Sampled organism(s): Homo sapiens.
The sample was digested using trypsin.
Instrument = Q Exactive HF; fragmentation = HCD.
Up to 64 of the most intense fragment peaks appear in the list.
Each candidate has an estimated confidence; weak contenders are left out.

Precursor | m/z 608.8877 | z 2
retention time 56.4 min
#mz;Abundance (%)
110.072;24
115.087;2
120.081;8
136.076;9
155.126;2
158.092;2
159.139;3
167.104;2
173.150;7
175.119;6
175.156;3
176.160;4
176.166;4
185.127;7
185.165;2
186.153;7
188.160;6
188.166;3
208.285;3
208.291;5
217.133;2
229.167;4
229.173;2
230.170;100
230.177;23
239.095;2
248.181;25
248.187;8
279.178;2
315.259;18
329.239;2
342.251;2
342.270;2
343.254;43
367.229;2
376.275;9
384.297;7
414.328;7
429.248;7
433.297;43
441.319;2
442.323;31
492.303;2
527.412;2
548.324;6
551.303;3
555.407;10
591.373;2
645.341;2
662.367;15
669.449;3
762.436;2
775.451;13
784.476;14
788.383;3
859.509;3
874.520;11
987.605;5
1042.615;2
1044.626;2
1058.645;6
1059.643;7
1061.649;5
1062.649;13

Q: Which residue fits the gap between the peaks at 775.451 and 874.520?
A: The spacing comes out at 99.069. That corresponds to valine (V), residue mass 99.068.

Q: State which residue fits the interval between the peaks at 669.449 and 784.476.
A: The observed gap, 115.027, agrees with the residue mass of aspartate (D), 115.027.

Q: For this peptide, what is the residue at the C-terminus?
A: Lysine, i.e. K.

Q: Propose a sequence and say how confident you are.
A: (+229.16)-LVINDGK(+229.16), 0.99

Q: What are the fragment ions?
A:
376.275 y1
433.297 y2
548.324 y3
662.367 y4
775.451 y5
874.520 y6
343.254 b1
442.323 b2
555.407 b3
669.449 b4
784.476 b5
645.341 y4-NH3
429.248 y6-NH3++
315.259 a1
414.328 a2
527.412 a3
230.170 cleaved tag

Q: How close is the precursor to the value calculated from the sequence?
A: By calculation the m/z is 608.8869, which means an error of +1.3 ppm.